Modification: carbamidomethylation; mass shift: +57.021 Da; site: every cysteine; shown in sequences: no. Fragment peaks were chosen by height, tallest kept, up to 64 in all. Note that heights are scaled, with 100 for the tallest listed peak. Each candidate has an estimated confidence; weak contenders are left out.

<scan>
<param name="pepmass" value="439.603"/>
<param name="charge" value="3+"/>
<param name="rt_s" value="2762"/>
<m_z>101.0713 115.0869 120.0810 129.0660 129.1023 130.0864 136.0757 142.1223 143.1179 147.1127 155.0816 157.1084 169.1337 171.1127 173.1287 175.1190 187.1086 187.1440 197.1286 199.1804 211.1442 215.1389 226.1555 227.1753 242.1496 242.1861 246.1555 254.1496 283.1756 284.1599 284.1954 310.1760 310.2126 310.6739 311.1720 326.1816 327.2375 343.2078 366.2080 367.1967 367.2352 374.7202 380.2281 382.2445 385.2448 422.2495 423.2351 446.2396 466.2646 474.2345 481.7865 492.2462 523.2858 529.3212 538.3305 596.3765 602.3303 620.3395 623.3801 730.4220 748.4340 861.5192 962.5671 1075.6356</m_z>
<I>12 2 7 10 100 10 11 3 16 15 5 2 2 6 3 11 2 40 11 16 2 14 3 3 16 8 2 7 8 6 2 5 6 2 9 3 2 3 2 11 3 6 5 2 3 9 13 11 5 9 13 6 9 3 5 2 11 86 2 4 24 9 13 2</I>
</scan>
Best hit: AGLITLKPGVGYK - 99%
Share of listed intensity explained: 81% | Bonds covered: 12 of 12 | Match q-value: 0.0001 | Measured neutral mass: 1315.787 Da | Order not fixed by the main ion series: none
Assignments: {"147.1127": "y1", "310.1760": "y2", "367.1967": "y3", "466.2646": "y4", "523.2858": "y5", "620.3395": "y6", "310.6739": "y6 2+", "748.4340": "y7", "374.7202": "y7 2+", "861.5192": "y8", "962.5671": "y9", "481.7865": "y9 2+", "538.3305": "y10 2+", "623.3801": "y12 2+", "129.0660": "b2", "242.1496": "b3", "129.1023": "y1-H2O", "130.0864": "y1-NH3", "366.2080": "y7-NH3 2+", "529.3212": "y10-H2O 2+", "101.0713": "a2", "143.1179": "internal GL-CO", "155.0816": "internal PG", "171.1127": "internal GL", "187.1440": "internal IT-CO", "197.1286": "internal IT-H2O", "199.1804": "internal LI-CO", "215.1389": "internal IT", "226.1555": "internal KP", "227.1753": "internal LI", "242.1861": "internal LK", "254.1496": "internal PGV", "283.1756": "internal KPG", "284.1954": "internal GLI", "311.1720": "internal PGVG", "382.2445": "internal KPGV", "385.2448": "internal GLIT", "474.2345": "internal PGVGY", "136.0757": "imm(Y)"}

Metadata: Protein cleavage by trypsin. Acquisition details: instrument Q Exactive, fragmentation HCD.